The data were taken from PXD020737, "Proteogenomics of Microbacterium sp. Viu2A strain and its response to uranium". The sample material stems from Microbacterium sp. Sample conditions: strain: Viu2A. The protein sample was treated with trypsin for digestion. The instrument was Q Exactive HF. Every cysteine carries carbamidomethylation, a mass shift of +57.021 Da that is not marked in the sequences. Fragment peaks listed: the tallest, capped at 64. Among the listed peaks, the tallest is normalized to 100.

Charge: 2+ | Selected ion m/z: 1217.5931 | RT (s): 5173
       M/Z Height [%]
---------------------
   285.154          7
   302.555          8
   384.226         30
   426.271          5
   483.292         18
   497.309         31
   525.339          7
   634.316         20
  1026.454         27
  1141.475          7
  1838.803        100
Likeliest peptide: IAAAVAVPVSADLDDGYGDAGETTR
Estimated confidence: 90%
Mods: none; Chemical formula: C103H164N28O40; Calculated mass: 2433.1660 Da; Intensity explained: 73%; Bonds covered: 6 of 24
Fragment matches:
- 634.316: y6
- 1026.454: y10
- 1141.475: y11
- 1838.803: y18
- 426.271: b5
- 497.309: b6